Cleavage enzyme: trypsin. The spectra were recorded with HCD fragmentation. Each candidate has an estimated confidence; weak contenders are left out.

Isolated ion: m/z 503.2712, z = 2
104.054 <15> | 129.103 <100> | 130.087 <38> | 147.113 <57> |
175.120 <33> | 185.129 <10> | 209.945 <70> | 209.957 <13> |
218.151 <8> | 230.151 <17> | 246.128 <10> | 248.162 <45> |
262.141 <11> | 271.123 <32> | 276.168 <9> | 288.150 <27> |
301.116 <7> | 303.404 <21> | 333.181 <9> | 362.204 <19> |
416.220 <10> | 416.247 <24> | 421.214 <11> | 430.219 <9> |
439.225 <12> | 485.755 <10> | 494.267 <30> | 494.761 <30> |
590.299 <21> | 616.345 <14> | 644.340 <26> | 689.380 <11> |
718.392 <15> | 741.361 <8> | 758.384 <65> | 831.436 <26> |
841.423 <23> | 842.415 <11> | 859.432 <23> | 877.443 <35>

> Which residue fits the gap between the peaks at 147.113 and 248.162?
Gap of 101.049 observed, consistent with residue mass 101.048 for threonine (T).

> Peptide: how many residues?
A total of 8 residues.

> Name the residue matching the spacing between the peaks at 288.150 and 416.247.
Measured gap 128.097 versus residue mass 128.095: a match to lysine (K).

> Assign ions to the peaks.
104.054 -> immonium M | 129.103 -> y1-H2O | 130.087 -> y1-NH3 | 147.113 -> y1 | 230.151 -> y2-H2O | 248.162 -> y2 | 271.123 -> b2-NH3 | 288.150 -> b2 | 362.204 -> y3 | 416.247 -> b3 | 421.214 -> b7-H2O²⁺ | 430.219 -> b7²⁺ | 494.267 -> precursor-H2O²⁺ | 494.761 -> precursor-NH3²⁺ | 590.299 -> y5 | 616.345 -> a5 | 644.340 -> b5 | 718.392 -> y6 | 741.361 -> b6-NH3 | 758.384 -> b6 | 831.436 -> a7 | 841.423 -> b7-H2O | 859.432 -> b7

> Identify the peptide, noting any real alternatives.
1. MRKPMNTK (0.99)

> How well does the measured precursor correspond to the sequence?
Calculation gives m/z 503.2702, hence an error of +1.9 ppm.

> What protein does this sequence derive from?
BcDNA.GH08312 (Sap-r, Q9Y125), residues 700 to 707.